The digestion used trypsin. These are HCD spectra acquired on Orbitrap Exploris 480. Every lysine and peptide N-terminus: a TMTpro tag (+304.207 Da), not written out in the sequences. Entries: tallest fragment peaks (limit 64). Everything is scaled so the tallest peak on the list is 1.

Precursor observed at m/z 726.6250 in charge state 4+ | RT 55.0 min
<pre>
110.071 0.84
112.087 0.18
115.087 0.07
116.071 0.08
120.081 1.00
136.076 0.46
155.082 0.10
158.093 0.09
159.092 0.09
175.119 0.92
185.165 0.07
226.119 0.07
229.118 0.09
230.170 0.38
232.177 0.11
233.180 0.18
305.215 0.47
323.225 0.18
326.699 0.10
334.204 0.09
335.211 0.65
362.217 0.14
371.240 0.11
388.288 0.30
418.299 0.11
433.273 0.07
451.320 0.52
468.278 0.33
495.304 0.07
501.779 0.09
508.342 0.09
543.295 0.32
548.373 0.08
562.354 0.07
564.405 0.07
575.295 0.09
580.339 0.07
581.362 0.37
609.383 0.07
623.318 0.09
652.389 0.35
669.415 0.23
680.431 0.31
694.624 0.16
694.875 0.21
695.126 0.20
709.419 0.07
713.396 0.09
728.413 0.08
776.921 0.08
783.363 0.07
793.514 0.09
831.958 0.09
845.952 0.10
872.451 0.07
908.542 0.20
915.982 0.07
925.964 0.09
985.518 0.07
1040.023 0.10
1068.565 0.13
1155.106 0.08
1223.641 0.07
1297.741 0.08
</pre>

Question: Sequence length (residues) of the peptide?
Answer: 21 residues long.

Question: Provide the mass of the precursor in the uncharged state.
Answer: With 1.00728 as the proton mass, (m/z − 1.00728) × 4 = 2902.471 Da.

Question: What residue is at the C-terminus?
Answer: R, that is, arginine.

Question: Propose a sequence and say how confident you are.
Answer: YLVLDEADRM(+15.99)LDM(+15.99)GFEPQIRR [high, 99%]

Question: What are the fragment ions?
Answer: 120.081 is imm. F, 175.119 is y1, 335.211 is y5^2, 305.215 is intact tag, 136.076 is imm. Y, 581.362 is b2, 652.389 is y5-NH3, 468.278 is b1, 543.295 is y9-CH4SO^2, 680.431 is b3, 669.415 is y5, 908.542 is b5, 112.087 is imm. R-NH3, 326.699 is y5-NH3^2, 793.514 is b4, 158.093 is y1-NH3, 575.295 is y9^2, 229.118 is int. LD, 501.779 is y8^2, 1223.641 is b8, 495.304 is int. PQIR, 226.119 is int. PQ, 985.518 is y8-NH3

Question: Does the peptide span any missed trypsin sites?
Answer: Count: 2. Location: after R9 and R20.